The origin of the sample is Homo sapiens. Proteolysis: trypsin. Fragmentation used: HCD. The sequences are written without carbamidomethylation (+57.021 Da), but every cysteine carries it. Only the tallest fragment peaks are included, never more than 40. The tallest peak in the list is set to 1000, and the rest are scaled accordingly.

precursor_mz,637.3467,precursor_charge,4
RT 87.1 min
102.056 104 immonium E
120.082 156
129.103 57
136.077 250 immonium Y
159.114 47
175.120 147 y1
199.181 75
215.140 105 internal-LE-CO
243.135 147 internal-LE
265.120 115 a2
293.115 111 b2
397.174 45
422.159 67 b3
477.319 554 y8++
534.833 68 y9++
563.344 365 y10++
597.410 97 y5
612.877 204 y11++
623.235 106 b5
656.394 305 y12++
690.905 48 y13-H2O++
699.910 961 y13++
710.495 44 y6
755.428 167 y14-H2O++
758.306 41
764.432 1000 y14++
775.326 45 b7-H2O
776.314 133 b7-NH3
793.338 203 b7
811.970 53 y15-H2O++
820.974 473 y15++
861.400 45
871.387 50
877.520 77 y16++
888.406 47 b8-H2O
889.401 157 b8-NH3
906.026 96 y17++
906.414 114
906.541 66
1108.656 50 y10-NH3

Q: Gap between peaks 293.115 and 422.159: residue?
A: The spacing of 129.044 matches glutamate (E), whose residue mass is 129.043.

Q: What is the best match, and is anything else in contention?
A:
- YEESNLGLLESSVGDSRLPLVLR | 99%